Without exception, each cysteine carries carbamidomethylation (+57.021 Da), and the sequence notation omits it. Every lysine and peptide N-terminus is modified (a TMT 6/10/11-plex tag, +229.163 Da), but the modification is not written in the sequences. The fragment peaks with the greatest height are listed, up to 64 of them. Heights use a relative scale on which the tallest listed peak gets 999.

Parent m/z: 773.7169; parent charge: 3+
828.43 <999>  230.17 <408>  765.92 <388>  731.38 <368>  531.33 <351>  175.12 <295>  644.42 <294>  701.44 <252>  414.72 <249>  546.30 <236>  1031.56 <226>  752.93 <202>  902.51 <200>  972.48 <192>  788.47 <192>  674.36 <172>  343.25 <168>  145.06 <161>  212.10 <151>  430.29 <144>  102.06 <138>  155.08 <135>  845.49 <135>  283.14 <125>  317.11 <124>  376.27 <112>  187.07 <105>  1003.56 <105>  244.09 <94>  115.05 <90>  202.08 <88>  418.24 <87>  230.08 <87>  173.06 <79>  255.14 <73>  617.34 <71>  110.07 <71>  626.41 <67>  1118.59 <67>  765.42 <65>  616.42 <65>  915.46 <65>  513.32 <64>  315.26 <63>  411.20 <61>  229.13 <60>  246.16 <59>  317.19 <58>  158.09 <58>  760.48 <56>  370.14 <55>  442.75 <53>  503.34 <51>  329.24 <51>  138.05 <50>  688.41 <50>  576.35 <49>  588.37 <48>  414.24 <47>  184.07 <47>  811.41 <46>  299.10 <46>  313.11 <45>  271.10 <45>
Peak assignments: 175.12 y1 +R; 246.16 y2 +A; 317.19 y3 +A; 418.24 y4 +T; 546.30 y6 +GA; 617.34 y7 +A; 674.36 y8 +G; 731.38 y9 +G; 828.43 y10 +P; 414.72 y10++; 915.46 y11 +S; 972.48 y12 +G; 343.25 b1 +L; 430.29 b2 +S; 531.33 b3 +T; 644.42 b4 +L; 701.44 b5 +G; 788.47 b6 +S; 845.49 b7 +G; 902.51 b8 +G; 1031.56 b9 +E; 1118.59 b10 +S; 158.09 y1-NH3; 229.13 y2-NH3; 811.41 y10-NH3; 513.32 b3-H2O; 626.41 b4-H2O; 315.26 a1; 503.34 a3; 616.42 a4; 760.48 a6; 1003.56 a9; 115.05 int(GG); 145.06 int(GS); 155.08 int(PG); 173.06 int(GD); 184.07 int(GSG-H2O); 187.07 int(GE); 202.08 int(GSG); 212.10 int(PGG); 230.08 int(GGD); 244.09 int(GGE); 283.14 int(PGGA); 317.11 int(SGGD); 411.20 int(PGGAGA); 102.06 imm E; 230.17 intact tag
Sequence: LSTLGSGGESGGDGSPGGAGATAAR, secure
Intensity explained: 84%; Bond coverage: 21 of 24; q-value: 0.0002; Taxon: Mus musculus; Observed mass: 2318.129 Da; Order not shown by the fragments: G11-D13, G20-A21

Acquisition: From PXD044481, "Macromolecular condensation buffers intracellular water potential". The biological source of the sample is Mus musculus. The sample: material: primary lung fibroblasts; tmt channels: control, hypoosmotic, hyperosmotic, low temperature, high temperature (duplicates) mixed in one run. Peptides were produced with trypsin as the protease. The instrument in this experiment was Q Exactive; ions were fragmented by HCD.